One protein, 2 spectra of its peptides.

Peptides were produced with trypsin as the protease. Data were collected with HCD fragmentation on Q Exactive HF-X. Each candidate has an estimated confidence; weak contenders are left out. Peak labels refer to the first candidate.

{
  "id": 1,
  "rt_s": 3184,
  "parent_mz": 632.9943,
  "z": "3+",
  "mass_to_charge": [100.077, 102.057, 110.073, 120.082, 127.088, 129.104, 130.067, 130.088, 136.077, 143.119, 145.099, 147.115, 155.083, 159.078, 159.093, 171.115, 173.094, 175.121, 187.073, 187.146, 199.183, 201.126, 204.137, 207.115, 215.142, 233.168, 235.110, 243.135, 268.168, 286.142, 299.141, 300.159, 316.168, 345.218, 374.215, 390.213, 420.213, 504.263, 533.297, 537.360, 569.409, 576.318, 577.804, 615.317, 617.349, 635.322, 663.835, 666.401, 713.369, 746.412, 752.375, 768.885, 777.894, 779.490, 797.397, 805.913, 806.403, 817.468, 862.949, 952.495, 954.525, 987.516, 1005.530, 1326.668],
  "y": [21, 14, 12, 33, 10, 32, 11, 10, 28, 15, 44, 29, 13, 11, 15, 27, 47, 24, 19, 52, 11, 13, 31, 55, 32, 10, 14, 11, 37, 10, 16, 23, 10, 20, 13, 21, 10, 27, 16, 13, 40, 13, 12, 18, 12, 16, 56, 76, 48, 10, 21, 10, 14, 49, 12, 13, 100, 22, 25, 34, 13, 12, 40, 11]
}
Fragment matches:
y(15) 2+	806.403
y(12) 2+	663.835
int. TI-CO	187.146
y(13) 2+	713.369
b(2)	173.094
a(2)	145.099
b(3)-H2O	268.168
y(1)-H2O	129.104
int. TI	215.142
y(2)	204.137
y(1)	147.115
y(4)	504.263
int. IG	171.115
y(16) 2+	862.949
int. IGE	300.159
y(7)	817.468
int. GE	187.073
y(11) 2+	635.322
Imm-W	159.093
int. IG-CO	143.119
Imm-E	102.057
y(14) 2+	777.894
y(8)	954.525
b(2)-H2O	155.083
int. SL	201.126
y(10) 2+	577.804
y(5)	617.349
y(15)-H2O 2+	797.397
Imm-H	110.073
int. GE-CO	159.078
y(12)	1326.668
y(1)-NH3	130.088
int. GEV	286.142
y(14)-H2O 2+	768.885
Possible sequences: {"ATIGEVGN(deam)AEHSLINWGK": "98%"}

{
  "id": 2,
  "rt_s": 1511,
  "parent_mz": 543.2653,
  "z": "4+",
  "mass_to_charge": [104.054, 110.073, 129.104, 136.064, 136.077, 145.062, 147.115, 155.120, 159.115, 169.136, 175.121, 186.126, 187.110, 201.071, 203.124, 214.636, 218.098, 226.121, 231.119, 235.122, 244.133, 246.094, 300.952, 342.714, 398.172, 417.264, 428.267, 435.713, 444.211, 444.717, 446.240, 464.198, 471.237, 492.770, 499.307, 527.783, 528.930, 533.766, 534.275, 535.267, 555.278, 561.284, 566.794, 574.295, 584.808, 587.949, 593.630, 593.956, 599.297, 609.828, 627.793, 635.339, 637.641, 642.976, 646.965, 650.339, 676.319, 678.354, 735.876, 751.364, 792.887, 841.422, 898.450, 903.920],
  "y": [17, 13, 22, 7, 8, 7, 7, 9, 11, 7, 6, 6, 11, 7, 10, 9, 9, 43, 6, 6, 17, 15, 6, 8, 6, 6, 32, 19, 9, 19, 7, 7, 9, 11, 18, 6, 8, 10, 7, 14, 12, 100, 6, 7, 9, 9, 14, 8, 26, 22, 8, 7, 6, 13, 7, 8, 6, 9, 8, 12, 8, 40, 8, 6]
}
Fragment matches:
y(17) 3+	561.284
b(3)-H2O	226.121
y(17) 2+	841.422
y(4)	428.267
y(18) 3+	599.297
y(13) 2+	609.828
y(5)	499.307
Imm-M	104.054
b(3)	244.133
int. MN	246.094
y(19) 3+	642.976
Imm-H	110.073
int. SV-CO	159.115
y(11) 2+	492.770
int. SV	187.110
int. VM-CO	203.124
int. MN-CO	218.098
y(14) 2+	678.354
y(4) 2+	214.636
y(7) 2+	342.714
y(15) 2+	735.876
y(16) 2+	792.887
y(16) 3+	528.930
y(18) 2+	898.450
b(20) 3+	646.965
int. PNDH	464.198
b(2)	145.062
int. GK	186.126
y(1)	175.121
int. HP	235.122
int. VM	231.119
Possible sequences: {"GSVMNPNDHPHGGGEGKAPVGR": "99%"}

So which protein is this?
Large ribosomal subunit protein uL2 (rplB, A0AB35G078, Leuconostoc gelidum).

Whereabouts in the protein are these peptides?
ATIGEVGNAEHSLINWGK (190-207), GSVMNPNDHPHGGGEGKAPVGR (222-243).

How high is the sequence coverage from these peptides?
The sequence coverage is 40 of 277 residues, equal to 14%.